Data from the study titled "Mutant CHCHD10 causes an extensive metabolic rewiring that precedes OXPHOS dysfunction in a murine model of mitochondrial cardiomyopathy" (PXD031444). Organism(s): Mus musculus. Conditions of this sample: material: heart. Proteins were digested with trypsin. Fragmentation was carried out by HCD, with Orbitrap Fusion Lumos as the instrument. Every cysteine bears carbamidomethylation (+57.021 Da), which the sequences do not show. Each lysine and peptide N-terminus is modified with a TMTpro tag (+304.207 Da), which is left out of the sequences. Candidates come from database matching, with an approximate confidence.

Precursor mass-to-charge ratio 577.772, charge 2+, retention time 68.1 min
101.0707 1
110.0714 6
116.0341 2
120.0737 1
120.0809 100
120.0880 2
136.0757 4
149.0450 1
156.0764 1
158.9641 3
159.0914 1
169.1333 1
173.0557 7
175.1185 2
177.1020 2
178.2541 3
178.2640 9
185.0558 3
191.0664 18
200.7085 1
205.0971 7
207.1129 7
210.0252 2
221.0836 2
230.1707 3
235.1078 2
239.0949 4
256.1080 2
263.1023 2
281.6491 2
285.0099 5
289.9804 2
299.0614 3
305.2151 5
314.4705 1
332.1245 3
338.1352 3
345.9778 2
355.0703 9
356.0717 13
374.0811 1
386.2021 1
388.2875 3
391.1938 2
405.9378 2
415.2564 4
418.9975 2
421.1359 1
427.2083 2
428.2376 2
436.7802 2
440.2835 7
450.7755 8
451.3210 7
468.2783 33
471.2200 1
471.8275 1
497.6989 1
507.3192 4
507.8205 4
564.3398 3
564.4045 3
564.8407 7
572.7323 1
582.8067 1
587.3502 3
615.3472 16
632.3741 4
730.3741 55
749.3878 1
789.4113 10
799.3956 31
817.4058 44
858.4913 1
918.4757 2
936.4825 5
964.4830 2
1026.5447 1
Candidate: YFDSFGD
Confidence in the match: 90%
Modifications: only the fixed ones
Elemental formula: C48[13C]7H72N8[15N]2O17
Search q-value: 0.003
Precursor neutral mass: 1153.529 Da
Termini: one end was not made by the enzyme
Residues whose order the peaks leave open: G6-D7
What each peak is:
116.03  y(1)-H2O
120.08  Imm-F
136.08  Imm-Y
173.06  y(2)-H2O
177.10  internal FG-CO
191.07  y(2)
205.10  internal FG
207.11  internal SF-CO
235.11  internal SF
263.10  internal FD
305.22  intact tag
338.14  y(3)
440.28  a(1)
468.28  b(1)
587.35  a(2)
615.35  b(2)
730.37  b(3)
789.41  a(4)
799.40  b(4)-H2O
817.41  b(4)
936.48  a(5)
964.48  b(5)